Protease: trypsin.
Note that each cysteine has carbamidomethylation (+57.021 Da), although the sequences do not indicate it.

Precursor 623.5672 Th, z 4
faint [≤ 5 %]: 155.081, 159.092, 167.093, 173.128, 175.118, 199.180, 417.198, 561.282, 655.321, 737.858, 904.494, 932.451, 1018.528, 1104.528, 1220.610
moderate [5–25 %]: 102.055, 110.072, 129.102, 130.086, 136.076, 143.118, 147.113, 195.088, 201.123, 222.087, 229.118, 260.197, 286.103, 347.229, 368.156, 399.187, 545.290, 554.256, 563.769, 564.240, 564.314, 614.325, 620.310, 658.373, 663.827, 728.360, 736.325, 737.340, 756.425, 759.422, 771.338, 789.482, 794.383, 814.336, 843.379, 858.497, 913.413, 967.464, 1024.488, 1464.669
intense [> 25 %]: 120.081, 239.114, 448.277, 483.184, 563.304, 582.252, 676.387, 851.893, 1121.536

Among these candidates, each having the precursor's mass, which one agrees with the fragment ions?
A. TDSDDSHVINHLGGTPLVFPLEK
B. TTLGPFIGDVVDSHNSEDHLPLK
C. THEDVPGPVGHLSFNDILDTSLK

THEDVPGPVGHLSFNDILDTSLK, listed as C. b and y ions matched: 2 for A, 2 for B and 19 for C.

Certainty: 0.99
Fragment annotation:
imm. E: 102.055
imm. H: 110.072
imm. F: 120.081
y1-H2O: 129.102
y1-NH3: 130.086
y1: 147.113
int(PG): 155.081
int(GH-CO): 167.093
int(LS-CO): 173.128
int(GH): 195.088
int(LS): 201.123
int(DI): 229.118
b2: 239.114
y2: 260.197
y3: 347.229
b3: 368.156
b8^2+: 417.198
y4: 448.277
b4: 483.184
y5-H2O: 545.290
a5: 554.256
y5: 563.304
b11^2+: 563.769
b5-H2O: 564.240
b5: 582.252
b12^2+: 620.310
y6-H2O: 658.373
b13^2+: 663.827
y6: 676.387
b14-H2O^2+: 728.360
b7: 736.325
b15^2+: 794.383
b16-NH3^2+: 843.379
b16^2+: 851.893
y8: 904.494
b9: 932.451